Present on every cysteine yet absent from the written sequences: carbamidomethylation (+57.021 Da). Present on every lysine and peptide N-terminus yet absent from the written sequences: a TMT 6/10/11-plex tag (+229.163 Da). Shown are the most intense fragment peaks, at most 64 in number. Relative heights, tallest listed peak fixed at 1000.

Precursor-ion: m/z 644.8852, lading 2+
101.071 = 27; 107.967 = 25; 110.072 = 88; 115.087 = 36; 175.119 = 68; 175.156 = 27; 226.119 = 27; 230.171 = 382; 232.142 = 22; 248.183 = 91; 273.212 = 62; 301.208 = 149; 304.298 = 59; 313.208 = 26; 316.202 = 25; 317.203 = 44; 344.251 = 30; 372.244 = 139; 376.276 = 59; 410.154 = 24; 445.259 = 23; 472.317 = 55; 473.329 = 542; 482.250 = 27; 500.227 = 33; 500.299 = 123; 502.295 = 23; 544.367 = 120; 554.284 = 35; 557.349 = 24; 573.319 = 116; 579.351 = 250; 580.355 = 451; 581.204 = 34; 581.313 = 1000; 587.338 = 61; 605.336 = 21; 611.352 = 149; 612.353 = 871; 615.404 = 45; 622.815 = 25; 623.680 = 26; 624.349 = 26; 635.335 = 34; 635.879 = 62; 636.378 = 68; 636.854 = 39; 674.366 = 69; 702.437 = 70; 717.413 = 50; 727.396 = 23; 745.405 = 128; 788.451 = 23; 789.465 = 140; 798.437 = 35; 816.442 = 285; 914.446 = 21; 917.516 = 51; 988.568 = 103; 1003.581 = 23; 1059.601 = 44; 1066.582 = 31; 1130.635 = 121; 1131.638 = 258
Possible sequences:
1. AAQSSAAPK - 0.99
Modified residues: only the fixed ones | Elemental formula: C50[13C]8H99N13[15N]2O17 | Precursor error: +0.5 ppm | Share of listed intensity explained: 40% | Observed mass: 1287.756 Da | Specificity: one end was not made by the enzyme | Order not fixed by the main ion series: none
Identified fragments:
Imm-Q: 101.071
intact tag: 230.171
a1: 273.212
b1: 301.208
a2: 344.251
b2: 372.244
y1: 376.276
y2: 473.329
b3: 500.299
y3: 544.367
b4: 587.338
y4: 615.404
p-H2O++: 635.879
p-NH3++: 636.378
b5: 674.366
y5: 702.437
a6: 717.413
b6-H2O: 727.396
b6: 745.405
a7: 788.451
y6: 789.465
b7-H2O: 798.437
b7: 816.442
y7: 917.516
y8: 988.568

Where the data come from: In terms of species, the sample is from Rattus norvegicus. Conditions of this sample: material: adenohypophysis; multiplexed conditions: negative control and GnRH (gonadorelin) treated. The protein sample was treated with trypsin for digestion. Recorded with HCD fragmentation (instrument: Q Exactive HF).